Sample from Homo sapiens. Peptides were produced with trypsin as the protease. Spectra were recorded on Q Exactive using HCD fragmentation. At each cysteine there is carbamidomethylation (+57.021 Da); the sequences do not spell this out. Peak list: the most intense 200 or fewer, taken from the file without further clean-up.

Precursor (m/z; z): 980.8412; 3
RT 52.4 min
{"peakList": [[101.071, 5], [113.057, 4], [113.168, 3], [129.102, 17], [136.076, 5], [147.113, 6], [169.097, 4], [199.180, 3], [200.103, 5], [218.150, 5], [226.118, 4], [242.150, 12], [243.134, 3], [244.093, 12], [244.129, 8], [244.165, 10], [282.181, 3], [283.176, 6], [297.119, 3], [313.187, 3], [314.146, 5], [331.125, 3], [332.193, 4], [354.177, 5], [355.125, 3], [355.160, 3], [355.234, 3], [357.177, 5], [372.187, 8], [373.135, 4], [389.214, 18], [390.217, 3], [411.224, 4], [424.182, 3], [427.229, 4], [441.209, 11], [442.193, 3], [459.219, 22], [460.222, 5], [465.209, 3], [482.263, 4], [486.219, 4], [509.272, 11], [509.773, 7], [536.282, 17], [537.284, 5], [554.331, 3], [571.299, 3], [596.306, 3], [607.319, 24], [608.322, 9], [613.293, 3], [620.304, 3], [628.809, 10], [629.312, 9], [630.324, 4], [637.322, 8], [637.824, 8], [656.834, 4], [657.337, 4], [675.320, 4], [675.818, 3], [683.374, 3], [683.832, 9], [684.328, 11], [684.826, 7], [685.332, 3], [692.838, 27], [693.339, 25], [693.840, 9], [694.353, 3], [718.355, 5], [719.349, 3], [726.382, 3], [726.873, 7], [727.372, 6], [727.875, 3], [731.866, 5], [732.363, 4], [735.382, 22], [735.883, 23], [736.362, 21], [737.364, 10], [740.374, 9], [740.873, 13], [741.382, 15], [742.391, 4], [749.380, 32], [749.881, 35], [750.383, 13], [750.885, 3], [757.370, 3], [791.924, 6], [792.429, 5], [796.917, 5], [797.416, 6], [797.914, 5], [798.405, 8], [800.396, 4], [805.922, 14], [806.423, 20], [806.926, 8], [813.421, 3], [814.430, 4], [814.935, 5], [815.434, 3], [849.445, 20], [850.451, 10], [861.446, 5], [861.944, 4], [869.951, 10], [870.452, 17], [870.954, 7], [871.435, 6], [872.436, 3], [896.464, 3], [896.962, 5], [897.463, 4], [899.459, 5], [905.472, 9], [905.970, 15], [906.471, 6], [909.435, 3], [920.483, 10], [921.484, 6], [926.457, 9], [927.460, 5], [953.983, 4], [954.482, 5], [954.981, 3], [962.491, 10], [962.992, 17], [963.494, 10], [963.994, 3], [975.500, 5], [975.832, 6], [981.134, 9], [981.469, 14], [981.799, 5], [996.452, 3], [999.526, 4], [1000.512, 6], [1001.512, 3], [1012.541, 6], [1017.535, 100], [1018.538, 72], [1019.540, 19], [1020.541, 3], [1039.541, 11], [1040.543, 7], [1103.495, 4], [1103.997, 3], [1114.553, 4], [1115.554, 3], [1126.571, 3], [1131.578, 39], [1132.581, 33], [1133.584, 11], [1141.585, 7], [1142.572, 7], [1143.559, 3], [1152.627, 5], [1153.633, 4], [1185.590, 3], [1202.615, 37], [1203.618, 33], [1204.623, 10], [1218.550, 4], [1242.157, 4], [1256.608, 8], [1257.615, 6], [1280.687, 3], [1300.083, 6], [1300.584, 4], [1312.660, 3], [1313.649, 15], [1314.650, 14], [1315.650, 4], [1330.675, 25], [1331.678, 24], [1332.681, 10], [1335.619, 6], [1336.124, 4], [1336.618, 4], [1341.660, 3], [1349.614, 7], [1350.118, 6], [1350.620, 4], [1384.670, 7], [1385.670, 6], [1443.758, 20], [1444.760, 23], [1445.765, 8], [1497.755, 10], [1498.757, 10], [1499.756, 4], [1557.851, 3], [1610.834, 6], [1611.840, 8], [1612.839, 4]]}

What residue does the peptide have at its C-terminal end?
Lysine, K.

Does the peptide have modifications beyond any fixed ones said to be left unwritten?
None to report.

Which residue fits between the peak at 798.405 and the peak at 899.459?
Subtraction gives 101.054, which matches the residue mass of threonine (T) (101.048).

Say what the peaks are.
y1 +K at 147.113 | y2 +A at 218.150 | y3 +N at 332.193 | y4 +G at 389.214 | y5 +F at 536.282 | y6 +A at 607.319 | y7 +E at 736.362 | y8 +L at 849.445 | y9 +A at 920.483 | y10 +P at 1017.535 | y10^2+ at 509.272 | y11 +N at 1131.578 | y12 +A at 1202.615 | y13 +Q at 1330.675 | y14 +I at 1443.758 | b2 +KD at 244.129 | b3 +Q at 372.187 | b4 +S at 459.219 | b6 +PG at 613.293 | b7 +K at 741.382 | b8 +G at 798.405 | b9 +T at 899.459 | b10 +L at 1012.541 | b11 +E at 1141.585 | b11^2+ at 571.299 | b12 +D at 1256.608 | b12^2+ at 628.809 | b13 +Q at 1384.670 | b13^2+ at 692.838 | b14 +I at 1497.755 | b14^2+ at 749.380 | b15 +I at 1610.834 | b15^2+ at 805.922 | b16^2+ +Q at 869.951 | b17^2+ +A at 905.472 | b18^2+ +N at 962.491 | y1-18 at 129.102 | y7-18 at 718.355 | y10-18 at 999.526 | y10-17 at 1000.512 | y11-17 at 1114.553 | y12-17 at 1185.590 | y13-18 at 1312.660 | y13-17 at 1313.649 | y13-18^2+ at 656.834 | b2-18 at 226.118 | b3-18 at 354.177 | b3-17 at 355.160 | b4-18 at 441.209 | b4-17 at 442.193 | b13-18^2+ at 683.832 | b13-17^2+ at 684.328 | b14-18^2+ at 740.374 | b14-17^2+ at 740.873 | b15-18^2+ at 796.917 | b15-17^2+ at 797.416 | b16-17^2+ at 861.446 | b17-18^2+ at 896.464 | b17-17^2+ at 896.962 | b18-17^2+ at 953.983 | internal PA at 169.097 | internal QA at 200.103 | internal QI at 242.150 | internal LE at 243.134 | internal DQ at 244.093 | internal PAL at 282.181 | internal PGK at 283.176 | internal IQA at 313.187 | internal QAN at 314.146 | internal DQS at 331.125 | internal EDQ-18 at 355.125 | internal QII at 355.234 | internal DQI at 357.177 | internal EDQ at 373.135 | internal PALE at 411.224 | internal IQAN at 427.229 | internal PALEA at 482.263 | internal LEDQ at 486.219 | internal PGKGTL at 554.331 | Q immonium at 101.071 | y4 isotope at 390.217 | b4 isotope at 460.222 | y10^2+ isotope at 509.773 | y5 isotope at 537.284 | y6 isotope at 608.322 | b12^2+ isotope at 629.312 | y13-18^2+ isotope at 657.337 | b13-17^2+ isotope at 684.826 | b13-17^2+ 2nd isotope at 685.332 | b13^2+ isotope at 693.339 | b13^2+ 2nd isotope at 693.840 | y7 isotope at 737.364 | b7 isotope at 742.391 | b14^2+ isotope at 749.881 | b14^2+ 2nd isotope at 750.383 | b14^2+ 3rd isotope at 750.885 | b15-17^2+ isotope at 797.914 | b15^2+ isotope at 806.423 | b15^2+ 2nd isotope at 806.926 | y8 isotope at 850.451 | b16-17^2+ isotope at 861.944 | b16^2+ isotope at 870.452 | b16^2+ 2nd isotope at 870.954 | b17-17^2+ isotope at 897.463 | b17^2+ isotope at 905.970 | b17^2+ 2nd isotope at 906.471 | y9 isotope at 921.484 | b18-17^2+ isotope at 954.482 | b18-17^2+ 2nd isotope at 954.981 | b18^2+ isotope at 962.992 | b18^2+ 2nd isotope at 963.494 | b18^2+ 3rd isotope at 963.994 | y10-17 isotope at 1001.512 | y10 isotope at 1018.538 | y10 2nd isotope at 1019.540 | y10 3rd isotope at 1020.541 | y11-17 isotope at 1115.554 | y11 isotope at 1132.581 | y11 2nd isotope at 1133.584 | y12 isotope at 1203.618 | y12 2nd isotope at 1204.623 | b12 isotope at 1257.615 | y13-17 isotope at 1314.650 | y13-17 2nd isotope at 1315.650 | y13 isotope at 1331.678 | y13 2nd isotope at 1332.681 | b13 isotope at 1385.670 | y14 isotope at 1444.760 | y14 2nd isotope at 1445.765 | b14 isotope at 1498.757 | b14 2nd isotope at 1499.756 | b15 isotope at 1611.840 | b15 2nd isotope at 1612.839

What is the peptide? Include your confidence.
KDQSPGKGTLEDQIIQANPALEAFGNAK [firm]

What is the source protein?
Myosin-7 (MYH7, P12883), residues 207 to 234.

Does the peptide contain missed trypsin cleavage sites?
2: after K1 and K7.